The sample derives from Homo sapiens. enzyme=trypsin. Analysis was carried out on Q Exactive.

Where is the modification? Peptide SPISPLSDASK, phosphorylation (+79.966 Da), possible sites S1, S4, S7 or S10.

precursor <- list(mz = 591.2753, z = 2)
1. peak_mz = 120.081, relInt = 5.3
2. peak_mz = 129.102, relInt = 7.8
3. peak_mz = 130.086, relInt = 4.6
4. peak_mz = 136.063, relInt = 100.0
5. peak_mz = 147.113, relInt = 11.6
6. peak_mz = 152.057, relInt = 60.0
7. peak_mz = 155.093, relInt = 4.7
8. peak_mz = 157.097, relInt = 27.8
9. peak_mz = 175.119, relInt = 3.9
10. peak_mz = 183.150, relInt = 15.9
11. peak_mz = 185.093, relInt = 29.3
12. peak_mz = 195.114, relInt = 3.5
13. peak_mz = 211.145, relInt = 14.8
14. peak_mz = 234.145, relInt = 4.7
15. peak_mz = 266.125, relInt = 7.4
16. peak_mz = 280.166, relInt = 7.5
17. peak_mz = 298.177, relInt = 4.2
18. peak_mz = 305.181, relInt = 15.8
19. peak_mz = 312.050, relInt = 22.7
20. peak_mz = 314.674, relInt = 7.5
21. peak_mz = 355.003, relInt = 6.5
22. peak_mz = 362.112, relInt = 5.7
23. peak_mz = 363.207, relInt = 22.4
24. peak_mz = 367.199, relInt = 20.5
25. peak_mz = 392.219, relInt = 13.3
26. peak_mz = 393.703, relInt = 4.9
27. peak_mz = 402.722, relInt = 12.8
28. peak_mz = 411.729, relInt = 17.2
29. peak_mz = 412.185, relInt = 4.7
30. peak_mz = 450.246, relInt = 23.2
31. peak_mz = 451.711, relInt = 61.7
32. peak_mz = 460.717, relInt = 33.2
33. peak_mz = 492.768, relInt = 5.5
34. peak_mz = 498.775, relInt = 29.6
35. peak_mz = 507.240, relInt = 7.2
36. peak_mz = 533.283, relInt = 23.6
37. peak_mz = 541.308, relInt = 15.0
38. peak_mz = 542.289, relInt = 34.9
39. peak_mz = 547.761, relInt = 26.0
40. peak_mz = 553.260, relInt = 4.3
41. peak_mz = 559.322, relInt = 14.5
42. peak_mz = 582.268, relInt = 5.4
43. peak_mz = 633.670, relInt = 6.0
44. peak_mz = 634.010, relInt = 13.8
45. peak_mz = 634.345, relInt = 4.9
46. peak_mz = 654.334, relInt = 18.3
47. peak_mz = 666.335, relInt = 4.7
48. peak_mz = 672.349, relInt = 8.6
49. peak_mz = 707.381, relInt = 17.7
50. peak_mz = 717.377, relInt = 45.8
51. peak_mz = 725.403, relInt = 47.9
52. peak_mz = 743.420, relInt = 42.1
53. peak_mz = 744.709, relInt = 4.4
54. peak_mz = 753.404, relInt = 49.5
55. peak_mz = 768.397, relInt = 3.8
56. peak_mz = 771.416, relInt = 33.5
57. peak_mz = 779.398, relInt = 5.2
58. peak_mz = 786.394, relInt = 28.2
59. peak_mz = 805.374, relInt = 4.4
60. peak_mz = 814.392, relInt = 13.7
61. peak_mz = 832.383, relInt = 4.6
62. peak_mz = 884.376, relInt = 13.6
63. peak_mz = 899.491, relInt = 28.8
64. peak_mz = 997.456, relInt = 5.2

The modification lies on S4, hence SPIS[Phospho]PLSDASK. Putting the modification on S4 matches b(2) at 185.093, y(10)++ at 547.761 and y(8) at 884.376; putting it on S1 does not. When tested against y(5) at 507.240 and y(7) at 717.377, the placement at S4 holds and the placement at S7 does not. y(3) at 305.181, y(5) at 507.240 and y(7) at 717.377 will fit S4 but will not fit S10.

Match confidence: 99%
Fragment matches:
m/z 129.10: y(1)-H2O
m/z 130.09: y(1)-NH3
m/z 147.11: y(1)
m/z 157.10: a(2)
m/z 185.09: b(2)
m/z 234.15: y(2)
m/z 280.17: b(3)-H2O
m/z 298.18: b(3)
m/z 305.18: y(3)
m/z 367.20: b(4)-H3PO4
m/z 393.70: y(8)-H3PO4++
m/z 450.25: y(9)-H3PO4++
m/z 498.78: y(10)-H3PO4++
m/z 507.24: y(5)
m/z 542.29: precursor-H3PO4++
m/z 547.76: y(10)++
m/z 582.27: precursor-H2O++
m/z 717.38: y(7)
m/z 779.40: b(8)-H3PO4
m/z 786.39: y(8)-H3PO4
m/z 884.38: y(8)
m/z 899.49: y(9)-H3PO4
m/z 997.46: y(9)